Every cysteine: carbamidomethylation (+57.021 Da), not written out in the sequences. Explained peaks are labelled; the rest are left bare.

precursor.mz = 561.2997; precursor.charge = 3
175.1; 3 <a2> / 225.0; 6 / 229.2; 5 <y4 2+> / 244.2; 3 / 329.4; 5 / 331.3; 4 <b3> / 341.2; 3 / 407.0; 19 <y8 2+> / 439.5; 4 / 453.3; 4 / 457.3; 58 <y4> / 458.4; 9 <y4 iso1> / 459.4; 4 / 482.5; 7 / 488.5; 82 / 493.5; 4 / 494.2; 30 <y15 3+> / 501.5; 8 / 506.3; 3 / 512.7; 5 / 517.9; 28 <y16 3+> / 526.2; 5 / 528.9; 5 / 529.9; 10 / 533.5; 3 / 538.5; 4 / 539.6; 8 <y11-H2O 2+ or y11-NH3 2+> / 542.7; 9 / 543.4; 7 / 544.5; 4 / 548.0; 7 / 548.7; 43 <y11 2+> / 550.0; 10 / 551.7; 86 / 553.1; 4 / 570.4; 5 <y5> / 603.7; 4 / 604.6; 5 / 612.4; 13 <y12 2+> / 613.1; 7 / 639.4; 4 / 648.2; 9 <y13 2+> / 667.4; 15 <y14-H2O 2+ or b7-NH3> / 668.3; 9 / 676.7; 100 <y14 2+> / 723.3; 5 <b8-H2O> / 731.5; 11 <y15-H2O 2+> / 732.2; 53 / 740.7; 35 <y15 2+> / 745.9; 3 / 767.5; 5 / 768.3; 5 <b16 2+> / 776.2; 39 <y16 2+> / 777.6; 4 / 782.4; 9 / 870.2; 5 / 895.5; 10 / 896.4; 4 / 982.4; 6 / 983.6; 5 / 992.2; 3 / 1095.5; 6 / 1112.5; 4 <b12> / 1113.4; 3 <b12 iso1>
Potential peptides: {"MAQGAKPGEGGQLPGRK": "99%"}
PTMs: none
Chemical formula: C70H120N24O22S
Monoisotopic mass: 1680.8730 Da
Mass error: +2.6 ppm
Share of listed intensity explained: 51%
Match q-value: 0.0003
Precursor neutral mass: 1680.877 Da
Order not fixed by the main ion series: P7-E9, G10-Q12, P14-R16

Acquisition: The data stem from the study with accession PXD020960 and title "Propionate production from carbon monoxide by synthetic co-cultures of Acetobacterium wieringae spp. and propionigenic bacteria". The study covers Acetobacterium wieringae and Anaerotignum neopropionicum DSM 3847. Conditions of this sample: strain: Acetobacterium wieringae strain JM + Anaerotignum neopropionicum DSM 3847; material: cell pellet; treatment: carbon monoxide with 20 mM acetate; medium: basal medium with 1 mM formate, 0.1 g/L yeast extract, 20 mM acetate, CO/N2/CO2 (50:30:20) headspace; time: day 4; extract: SDS lysate, in-gel trypsin digest; fraction: gel slice 1. Proteins were subjected to digestion with trypsin. Measured on LTQ Orbitrap (CID). Fragments were measured at unit resolution, so match them within 0.5 m/z.